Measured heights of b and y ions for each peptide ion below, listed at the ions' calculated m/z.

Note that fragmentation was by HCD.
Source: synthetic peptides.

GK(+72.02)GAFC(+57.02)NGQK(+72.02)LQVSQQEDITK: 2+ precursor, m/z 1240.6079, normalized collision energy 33
248.160 34 y2
258.145 13 b2
315.166 50 b3
361.245 18 y3
386.203 22 b4
476.271 30 y4
605.314 18 y5
733.373 33 y6
948.463 100 y8
1047.532 41 y9
1175.590 34 y10
1288.674 33 y11
1488.790 21 y12
1673.870 15 y14

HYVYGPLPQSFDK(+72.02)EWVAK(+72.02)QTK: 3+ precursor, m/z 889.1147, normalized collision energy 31
147.113 32 y1
248.160 58 y2
301.130 72 b2
324.190 8 y5^2+
376.219 36 y3
400.198 54 b3
466.764 5 y7^2+
563.261 56 b4
576.335 60 y4
620.283 46 b5
631.343 2 y9^2+
647.372 100 y5
830.420 93 b7
918.462 31 y14^2+
927.472 15 b8
932.520 82 y7
960.452 11 b15^2+
1009.986 4 b16^2+
1023.531 7 y16^2+
1045.505 19 b17^2+
1052.042 10 y17^2+
1055.531 26 b9
1061.563 13 y8
1133.573 3 y18^2+
1142.563 17 b10
1261.679 1 y9
1289.631 2 b11
1376.706 17 y10
1523.774 9 y11
1610.806 3 y12
1835.917 2 y14

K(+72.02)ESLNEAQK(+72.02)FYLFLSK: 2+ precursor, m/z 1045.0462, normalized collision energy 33
147.113 74 y1
330.166 12 b2
347.229 100 y3
417.198 15 b3
530.282 12 b4
773.368 11 b6
844.405 29 b7

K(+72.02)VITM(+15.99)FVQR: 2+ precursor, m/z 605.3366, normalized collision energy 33
175.119 30 y1
300.192 56 b2
303.178 11 y2
348.679 1 y5^2+
399.202 4 y6^2+
402.246 8 y3
413.276 12 b3
455.744 1 y7^2+
514.324 1 b4
549.314 19 y4
696.350 16 y5
797.397 56 y6
910.482 100 y7
1009.550 25 y8